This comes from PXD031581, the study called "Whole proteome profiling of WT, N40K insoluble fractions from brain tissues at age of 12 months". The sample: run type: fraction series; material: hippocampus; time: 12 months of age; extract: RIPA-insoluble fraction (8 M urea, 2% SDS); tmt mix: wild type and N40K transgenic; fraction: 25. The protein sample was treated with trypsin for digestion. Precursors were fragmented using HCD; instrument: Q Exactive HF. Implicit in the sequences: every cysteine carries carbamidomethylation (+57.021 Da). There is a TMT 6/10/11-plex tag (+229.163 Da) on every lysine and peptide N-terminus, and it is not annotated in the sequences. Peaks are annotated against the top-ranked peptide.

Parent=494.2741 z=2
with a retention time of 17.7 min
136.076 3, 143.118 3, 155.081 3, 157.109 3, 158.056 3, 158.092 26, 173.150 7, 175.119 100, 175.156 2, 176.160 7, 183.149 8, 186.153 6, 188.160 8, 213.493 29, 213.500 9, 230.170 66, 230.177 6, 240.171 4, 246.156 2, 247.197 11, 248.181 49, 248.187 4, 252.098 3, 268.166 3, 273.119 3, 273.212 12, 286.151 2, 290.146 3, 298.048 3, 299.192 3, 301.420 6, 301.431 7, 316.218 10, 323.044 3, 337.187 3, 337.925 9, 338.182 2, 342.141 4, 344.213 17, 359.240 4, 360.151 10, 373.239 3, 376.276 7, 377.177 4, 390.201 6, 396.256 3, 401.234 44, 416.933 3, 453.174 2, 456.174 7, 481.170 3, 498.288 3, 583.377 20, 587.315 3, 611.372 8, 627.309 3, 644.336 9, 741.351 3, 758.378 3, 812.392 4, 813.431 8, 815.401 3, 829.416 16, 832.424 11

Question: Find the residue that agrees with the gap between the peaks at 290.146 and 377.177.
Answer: A gap of 87.031 fits serine (S), residue mass 87.032.

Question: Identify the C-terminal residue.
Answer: R, that is, arginine.

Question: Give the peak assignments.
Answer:
y1-H2O	157.109
y1-NH3	158.092
y1	175.119
tag ion	230.170
internal GPI	268.166
y2-NH3	273.119
y2	290.146
a1	316.218
b1	344.213
y3-NH3	360.151
a2	373.239
y3	377.177
b2	401.234
b3	498.288
a4	583.377
y5	587.315
b4	611.372
y6-NH3	627.309
y6	644.336
b6	813.431

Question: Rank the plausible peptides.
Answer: NGPISDR (99%)

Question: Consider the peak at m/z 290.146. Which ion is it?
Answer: That peak, m/z 290.146, is y2: the last 2 residues (DR), charge 1+.

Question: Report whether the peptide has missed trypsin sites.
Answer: No, none.

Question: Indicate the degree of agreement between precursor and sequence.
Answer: The theoretical value, m/z 494.2747, yields a relative error of -1.2 ppm.

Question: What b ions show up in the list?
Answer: b1, b2, b3, b4 and b6.